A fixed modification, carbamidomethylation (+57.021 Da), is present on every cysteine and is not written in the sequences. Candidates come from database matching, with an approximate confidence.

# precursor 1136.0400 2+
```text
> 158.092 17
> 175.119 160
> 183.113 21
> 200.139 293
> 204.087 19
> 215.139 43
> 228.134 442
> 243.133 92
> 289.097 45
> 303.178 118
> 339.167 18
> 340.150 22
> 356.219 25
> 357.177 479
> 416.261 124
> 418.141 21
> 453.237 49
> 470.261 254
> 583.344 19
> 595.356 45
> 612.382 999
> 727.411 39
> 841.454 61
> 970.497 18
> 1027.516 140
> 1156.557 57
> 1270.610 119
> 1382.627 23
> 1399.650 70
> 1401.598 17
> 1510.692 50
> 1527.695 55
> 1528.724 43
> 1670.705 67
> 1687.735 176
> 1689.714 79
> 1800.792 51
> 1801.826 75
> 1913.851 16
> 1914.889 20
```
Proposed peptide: NIELICQENEGENDPVLQR at M+1 90%
PTMs: only the fixed ones; Chemical formula: C93H152N28O36S; Share of listed intensity explained: 92%; Precursor neutral mass: 2270.065 Da (M+1 peak); Stretches of unproven order: N1-I2, P15-V16
Annotated peaks: y1-NH3 158.092; y1 175.119; a2 200.139; internal IE-CO 215.139; b2 228.134; internal IE 243.133; internal CQ 289.097; y2 303.178; b3-H2O 339.167; b3-NH3 340.150; internal IEL 356.219; b3 357.177; y3 416.261; internal CQE 418.141; b4-NH3 453.237; b4 470.261; b5 583.344; y5-NH3 595.356; y5 612.382; y6 727.411; y7 841.454; y8 970.497; y9 1027.516; y10 1156.557; y11 1270.610; y12-NH3 1382.627; y12 1399.650; y13-NH3 1510.692; y13 1527.695; y14-NH3 1670.705; y14 1687.735

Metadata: Origin (species): Homo sapiens. Recorded for this sample: material: lung tissue; clinical group: lung squamous cell carcinoma tumor; method: label-free LC-MS/MS, Q Exactive, basic reversed-phase fractionation; fraction: bRPLC fraction 03. Enzyme: trypsin. The method of fragmentation was HCD.